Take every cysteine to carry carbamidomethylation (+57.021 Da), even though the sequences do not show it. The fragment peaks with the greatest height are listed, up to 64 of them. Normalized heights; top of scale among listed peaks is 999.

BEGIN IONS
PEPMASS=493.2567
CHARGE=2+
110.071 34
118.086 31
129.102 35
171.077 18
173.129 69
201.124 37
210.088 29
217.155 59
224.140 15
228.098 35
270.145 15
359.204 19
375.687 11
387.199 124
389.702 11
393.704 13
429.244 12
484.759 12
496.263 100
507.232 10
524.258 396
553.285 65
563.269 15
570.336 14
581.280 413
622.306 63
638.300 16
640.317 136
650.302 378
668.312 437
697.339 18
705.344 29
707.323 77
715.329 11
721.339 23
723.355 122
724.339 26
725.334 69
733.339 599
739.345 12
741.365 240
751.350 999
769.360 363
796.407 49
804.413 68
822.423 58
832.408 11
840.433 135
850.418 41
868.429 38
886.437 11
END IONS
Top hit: RTEHGSTVV
Reliability: 99%
Mods: none
Molecular formula: C40H68N14O15
Theoretical neutral mass: 984.4989 Da
Share of listed intensity explained: 74%
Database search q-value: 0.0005
Organism: Caenorhabditis elegans
Specificity: one end was not made by the enzyme
Peak identities: 118.086 is y1 | 217.155 is y2 | 387.199 is b3 | 524.258 is b4 | 581.280 is b5 | 668.312 is b6 | 769.360 is b7 | 868.429 is b8 | 507.232 is b4-NH3 | 563.269 is b5-H2O | 650.302 is b6-H2O | 751.350 is b7-H2O | 850.418 is b8-H2O | 359.204 is a3 | 496.263 is a4 | 553.285 is a5 | 640.317 is a6 | 741.365 is a7 | 840.433 is a8 | 173.129 is TV-CO internal | 201.124 is TV internal | 110.071 is imm(H)

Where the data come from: Biological source: Caenorhabditis elegans. Conditions of this sample: strain: syp-4::ha(ie29); gfp::cosa-1(meIs8); genotype: HA-tagged SYP-4, GFP-tagged COSA-1; material: meiotic nuclei from germline; time: young adult (48 hours after L1); medium: peptone-enriched nematode growth medium with E. coli OP50; treatment: bait: anti-HA antibody (SYP-4::HA); extract: anti-HA immunoprecipitation, in-gel digestion. The digesting enzyme was chymotrypsin.